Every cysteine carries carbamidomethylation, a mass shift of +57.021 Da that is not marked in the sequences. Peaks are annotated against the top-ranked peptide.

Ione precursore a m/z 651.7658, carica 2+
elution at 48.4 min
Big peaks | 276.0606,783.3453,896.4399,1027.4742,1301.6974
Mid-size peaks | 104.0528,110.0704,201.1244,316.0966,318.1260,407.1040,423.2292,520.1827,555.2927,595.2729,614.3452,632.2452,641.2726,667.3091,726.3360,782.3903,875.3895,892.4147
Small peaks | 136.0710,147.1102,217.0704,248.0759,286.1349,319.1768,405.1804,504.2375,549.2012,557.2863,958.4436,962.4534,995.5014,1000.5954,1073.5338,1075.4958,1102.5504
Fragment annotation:
* 319.1768 = y3
* 595.2729 = y5
* 726.3360 = y6
* 783.3453 = y7
* 896.4399 = y8
* 1027.4742 = y9
* 276.0606 = b2
* 407.1040 = b3
* 520.1827 = b4
* 104.0528 = Imm-M
Putative IDs:
1) DCMLGMEFSGR (0.99)
Formula: C52H83N15O18S3 | Calculated mass: 1301.5203 Da | Explained intensity: 57% | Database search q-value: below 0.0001 | Order not fixed by the main ion series: D1-C2, E7-F8, S9-R11

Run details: Proteins were cut into peptides with trypsin.